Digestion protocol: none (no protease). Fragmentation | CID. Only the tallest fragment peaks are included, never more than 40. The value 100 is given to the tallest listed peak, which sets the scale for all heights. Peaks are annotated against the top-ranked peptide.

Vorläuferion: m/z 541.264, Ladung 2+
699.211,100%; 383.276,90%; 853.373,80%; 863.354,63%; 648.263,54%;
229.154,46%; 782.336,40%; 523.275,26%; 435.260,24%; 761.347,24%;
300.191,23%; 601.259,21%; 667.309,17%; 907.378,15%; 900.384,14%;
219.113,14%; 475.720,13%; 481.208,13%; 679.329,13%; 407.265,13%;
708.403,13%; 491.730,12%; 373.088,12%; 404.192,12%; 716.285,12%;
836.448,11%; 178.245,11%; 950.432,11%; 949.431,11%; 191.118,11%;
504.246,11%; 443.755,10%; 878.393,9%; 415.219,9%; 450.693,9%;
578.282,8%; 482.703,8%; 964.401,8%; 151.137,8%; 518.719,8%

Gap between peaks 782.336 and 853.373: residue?
A difference of 71.037 is observed; it matches alanine (A), residue mass 71.037.

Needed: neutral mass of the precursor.
Computed: 1080.513 Da. Method: (m/z − 1.00728) × 2.

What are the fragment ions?
y2 at 229.154, y3 at 300.191, y4 at 415.219, y5 at 578.282, b4 at 504.246, b5 at 667.309, b6 at 782.336, b7 at 853.373, b8 at 950.432

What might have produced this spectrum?
- FLDQYDAPL | very strong

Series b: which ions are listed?
b4, b5, b6, b7 and b8.

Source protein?
Suppressor of cytokine signaling 3 (SOCS3, O14543), residues 217 to 225.

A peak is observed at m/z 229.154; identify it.
m/z 229.154, ion y2, the last 2 residues (PL), charge 1+.

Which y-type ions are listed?
y2, y3, y4 and y5.